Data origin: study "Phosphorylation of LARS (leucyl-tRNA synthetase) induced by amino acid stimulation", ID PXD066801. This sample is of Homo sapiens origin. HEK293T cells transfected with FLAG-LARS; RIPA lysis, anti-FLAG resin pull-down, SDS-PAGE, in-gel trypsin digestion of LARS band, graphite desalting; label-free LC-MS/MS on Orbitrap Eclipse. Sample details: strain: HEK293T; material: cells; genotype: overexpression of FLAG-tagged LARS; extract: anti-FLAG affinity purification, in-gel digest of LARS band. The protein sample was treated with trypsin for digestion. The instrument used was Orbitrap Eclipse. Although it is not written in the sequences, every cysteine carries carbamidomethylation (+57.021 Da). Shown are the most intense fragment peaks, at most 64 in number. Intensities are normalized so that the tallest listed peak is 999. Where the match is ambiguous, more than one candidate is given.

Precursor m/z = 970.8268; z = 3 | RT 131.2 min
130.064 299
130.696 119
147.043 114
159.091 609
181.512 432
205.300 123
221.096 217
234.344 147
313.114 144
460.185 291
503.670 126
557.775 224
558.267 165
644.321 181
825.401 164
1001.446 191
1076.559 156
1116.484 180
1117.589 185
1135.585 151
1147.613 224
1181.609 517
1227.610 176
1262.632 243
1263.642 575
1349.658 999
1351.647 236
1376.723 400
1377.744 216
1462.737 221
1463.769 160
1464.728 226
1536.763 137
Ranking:
- IWHPNISSVTGAICLDILKDQWAAAM (fairly high)
Modified residues: only the fixed ones | Formula: C131H204N34O37S2 | Calculated mass: 2909.4568 Da | Explained intensity: 35% | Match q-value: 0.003 | Protein's organism: Homo sapiens | Measured neutral mass: 2909.459 Da
Marked peaks:
130.064 299 ?
130.696 119 ?
147.043 114 ?
159.091 609 Imm-W
181.512 432 ?
205.300 123 ?
221.096 217 y2+
234.344 147 ?
313.114 144 ?
460.185 291 ?
503.670 126 ?
557.775 224 ?
558.267 165 int KDQW
644.321 181 ?
825.401 164 ?
1001.446 191 ?
1076.559 156 ?
1116.484 180 ?
1117.589 185 b20++
1135.585 151 b10+
1147.613 224 ?
1181.609 517 b21++
1227.610 176 ?
1262.632 243 ?
1263.642 575 b12+
1349.658 999 ?
1351.647 236 ?
1376.723 400 b13+
1377.744 216 ?
1462.737 221 ?
1463.769 160 ?
1464.728 226 ?
1536.763 137 b14+